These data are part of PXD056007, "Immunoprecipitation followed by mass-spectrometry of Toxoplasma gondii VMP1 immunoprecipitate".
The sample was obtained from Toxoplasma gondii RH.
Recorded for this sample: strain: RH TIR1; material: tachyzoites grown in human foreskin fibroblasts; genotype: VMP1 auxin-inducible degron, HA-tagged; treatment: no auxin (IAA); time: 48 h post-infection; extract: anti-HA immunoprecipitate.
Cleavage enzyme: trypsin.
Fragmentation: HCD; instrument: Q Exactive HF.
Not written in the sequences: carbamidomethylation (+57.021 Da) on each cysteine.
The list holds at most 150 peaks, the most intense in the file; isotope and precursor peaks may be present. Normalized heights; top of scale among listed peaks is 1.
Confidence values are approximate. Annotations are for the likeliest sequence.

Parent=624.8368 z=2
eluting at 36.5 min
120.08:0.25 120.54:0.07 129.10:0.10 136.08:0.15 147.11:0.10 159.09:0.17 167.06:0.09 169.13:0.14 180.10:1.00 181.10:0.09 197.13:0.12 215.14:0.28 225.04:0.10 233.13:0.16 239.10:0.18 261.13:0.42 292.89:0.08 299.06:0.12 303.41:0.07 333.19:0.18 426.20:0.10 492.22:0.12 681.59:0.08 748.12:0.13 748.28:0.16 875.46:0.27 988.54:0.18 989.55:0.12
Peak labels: 147.11 y1 +K, 333.19 y2 +W, 875.46 y8, 988.54 y9 +L, 261.13 b2 +LM[Oxidation], 129.10 y1-H2O, 197.13 b2-CH4SO, 233.13 a2, 159.09 Imm-W, 989.55 y9 iso1
Ranking: {"LM[Oxidation]LGDVSALWK": "high"}
Elemental formula: C57H93N13O16S
Calculated mass: 1247.6584 Da
Error: +0.5 ppm
Matched intensity: 36%
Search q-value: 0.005